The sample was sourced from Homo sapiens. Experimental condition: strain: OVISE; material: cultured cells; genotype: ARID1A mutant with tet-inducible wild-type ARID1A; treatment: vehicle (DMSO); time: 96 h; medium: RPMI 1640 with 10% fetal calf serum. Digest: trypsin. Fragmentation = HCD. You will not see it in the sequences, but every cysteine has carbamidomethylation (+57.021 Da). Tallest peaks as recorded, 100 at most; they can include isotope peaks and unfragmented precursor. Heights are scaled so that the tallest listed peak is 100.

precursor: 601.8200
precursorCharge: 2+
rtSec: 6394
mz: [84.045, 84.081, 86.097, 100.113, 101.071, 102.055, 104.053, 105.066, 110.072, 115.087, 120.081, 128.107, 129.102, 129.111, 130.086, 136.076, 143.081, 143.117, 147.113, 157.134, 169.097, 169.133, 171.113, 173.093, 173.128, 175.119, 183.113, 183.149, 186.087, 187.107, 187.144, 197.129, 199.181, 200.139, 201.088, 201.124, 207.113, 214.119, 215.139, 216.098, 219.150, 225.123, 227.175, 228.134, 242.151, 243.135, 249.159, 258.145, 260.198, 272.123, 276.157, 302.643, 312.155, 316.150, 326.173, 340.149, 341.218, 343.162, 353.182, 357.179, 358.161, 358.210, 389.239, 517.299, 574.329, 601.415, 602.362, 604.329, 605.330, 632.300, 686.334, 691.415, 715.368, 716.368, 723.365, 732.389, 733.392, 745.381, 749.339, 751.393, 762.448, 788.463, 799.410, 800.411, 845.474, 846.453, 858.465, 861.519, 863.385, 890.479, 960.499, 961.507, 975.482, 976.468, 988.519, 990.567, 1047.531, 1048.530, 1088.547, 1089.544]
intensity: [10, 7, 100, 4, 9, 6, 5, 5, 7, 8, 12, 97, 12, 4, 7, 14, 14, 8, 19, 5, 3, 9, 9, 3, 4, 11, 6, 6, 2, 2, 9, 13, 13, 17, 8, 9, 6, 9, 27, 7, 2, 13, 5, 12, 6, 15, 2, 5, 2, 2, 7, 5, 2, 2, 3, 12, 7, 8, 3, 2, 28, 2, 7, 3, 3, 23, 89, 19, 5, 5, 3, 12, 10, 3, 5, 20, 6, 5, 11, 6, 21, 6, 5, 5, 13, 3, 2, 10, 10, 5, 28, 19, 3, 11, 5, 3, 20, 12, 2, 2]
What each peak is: 147.113 y1, 276.157 y2, 389.239 y3, 517.299 y4, 604.329 y5, 732.389 y6, 845.474 y7, 960.499 y8, 1047.531 y9, 243.135 b2, 358.161 b3, 686.334 b6, 129.102 y1-H2O, 130.086 y1-NH3, 258.145 y2-H2O, 715.368 y6-NH3, 225.123 b2-H2O, 340.149 b3-H2O, 128.107 a1, 215.139 a2, 216.098 internal QS, 242.151 internal IQ, 316.150 internal SDI, 357.179 internal DIQ, 84.045 Imm-E-H2O, 84.081 Imm-K-NH3, 86.097 Imm-L/I, 101.071 Imm-Q, 102.055 Imm-E, 129.111 a1 iso1, 605.330 y5 iso1, 716.368 y6-NH3 iso1, 733.392 y6 iso1, 961.507 y8 iso1, 1048.530 y9 iso1
Best hit: (+42.01)-ISDIQSQLEK (confident, 99%)
Matched intensity: 51% | Backbone bonds with an ion: 9 of 9 | Protein's organism: Homo sapiens | Measured neutral mass: 1201.625 Da | Order not shown by the fragments: none